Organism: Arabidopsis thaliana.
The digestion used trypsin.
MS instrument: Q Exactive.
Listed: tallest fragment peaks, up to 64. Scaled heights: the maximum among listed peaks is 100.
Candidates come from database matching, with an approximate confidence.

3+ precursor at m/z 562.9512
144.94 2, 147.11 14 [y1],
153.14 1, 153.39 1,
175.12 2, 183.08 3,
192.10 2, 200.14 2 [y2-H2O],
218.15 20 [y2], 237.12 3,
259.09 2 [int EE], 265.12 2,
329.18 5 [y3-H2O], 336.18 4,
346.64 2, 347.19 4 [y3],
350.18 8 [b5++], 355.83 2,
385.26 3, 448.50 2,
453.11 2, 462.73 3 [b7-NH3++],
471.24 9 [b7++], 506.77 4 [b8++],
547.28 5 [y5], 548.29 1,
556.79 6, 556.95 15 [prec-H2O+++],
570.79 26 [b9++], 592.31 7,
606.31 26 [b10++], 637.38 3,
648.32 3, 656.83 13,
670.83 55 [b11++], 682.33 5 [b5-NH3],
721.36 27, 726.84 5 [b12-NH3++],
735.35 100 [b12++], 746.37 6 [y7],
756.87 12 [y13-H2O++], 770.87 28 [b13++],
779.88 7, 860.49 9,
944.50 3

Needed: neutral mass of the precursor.
1685.832 Da. Working: subtract the proton mass 1.00728 from the m/z, then multiply by 3.

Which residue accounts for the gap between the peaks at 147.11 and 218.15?
Delta = 71.04; match: alanine (A) (residue mass 71.04).

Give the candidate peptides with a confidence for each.
RRQEELEAQAEEAK (99%)

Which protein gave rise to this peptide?
Eukaryotic translation initiation factor 5B (AT9943_LOCUS5686, A0A7G2E3E1), residues 446 to 459; number of other genes with the same peptide: 11.

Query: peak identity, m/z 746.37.
m/z 746.37 is labelled y7, which refers to the last 7 residues (AQAEEAK), charge 1+.